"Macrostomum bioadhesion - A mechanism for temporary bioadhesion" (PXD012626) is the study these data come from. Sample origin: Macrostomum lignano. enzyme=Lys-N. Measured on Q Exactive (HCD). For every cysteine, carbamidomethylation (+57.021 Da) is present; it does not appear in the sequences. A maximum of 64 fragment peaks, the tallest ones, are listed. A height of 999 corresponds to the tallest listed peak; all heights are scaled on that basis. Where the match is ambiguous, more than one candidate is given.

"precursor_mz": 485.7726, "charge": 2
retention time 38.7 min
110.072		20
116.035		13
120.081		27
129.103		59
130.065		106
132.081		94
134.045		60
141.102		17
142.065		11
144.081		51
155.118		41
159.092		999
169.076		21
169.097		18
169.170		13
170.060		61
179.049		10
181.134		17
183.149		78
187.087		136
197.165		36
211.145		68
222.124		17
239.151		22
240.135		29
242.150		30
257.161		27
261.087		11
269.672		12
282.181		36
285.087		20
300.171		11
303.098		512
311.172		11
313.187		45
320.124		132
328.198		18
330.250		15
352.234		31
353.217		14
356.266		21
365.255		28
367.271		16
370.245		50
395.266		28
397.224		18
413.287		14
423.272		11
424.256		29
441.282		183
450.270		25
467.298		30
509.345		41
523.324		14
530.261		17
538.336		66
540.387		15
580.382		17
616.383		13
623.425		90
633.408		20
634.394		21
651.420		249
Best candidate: KQLAPIWD (almost certain, 99%)
Molecular formula: C46H71N11O12
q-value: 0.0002
Fragment ions:
110.072		20 = none
116.035		13 = y1-H2O
120.081		27 = none
129.103		59 = none
130.065		106 = none
132.081		94 = none
134.045		60 = y1
141.102		17 = AP-CO internal
142.065		11 = none
144.081		51 = none
155.118		41 = none
159.092		999 = immonium W
169.076		21 = none
169.097		18 = AP internal
169.170		13 = none
170.060		61 = none
179.049		10 = none
181.134		17 = none
183.149		78 = PI-CO internal
187.087		136 = none
197.165		36 = none
211.145		68 = PI internal
222.124		17 = none
239.151		22 = b2-H2O
240.135		29 = b2-NH3
242.150		30 = QL internal
257.161		27 = b2
261.087		11 = none
269.672		12 = b5++
282.181		36 = LAP internal
285.087		20 = none
300.171		11 = IW internal
303.098		512 = none
311.172		11 = none
313.187		45 = QLA internal
320.124		132 = y2
328.198		18 = none
330.250		15 = none
352.234		31 = b3-H2O
353.217		14 = b3-NH3
356.266		21 = none
365.255		28 = none
367.271		16 = none
370.245		50 = b3
395.266		28 = LAPI internal
397.224		18 = PIW internal
413.287		14 = a4
423.272		11 = b4-H2O
424.256		29 = b4-NH3
441.282		183 = b4
450.270		25 = none
467.298		30 = none
509.345		41 = none
523.324		14 = none
530.261		17 = y4
538.336		66 = b5
540.387		15 = none
580.382		17 = none
616.383		13 = none
623.425		90 = a6
633.408		20 = b6-H2O
634.394		21 = b6-NH3
651.420		249 = b6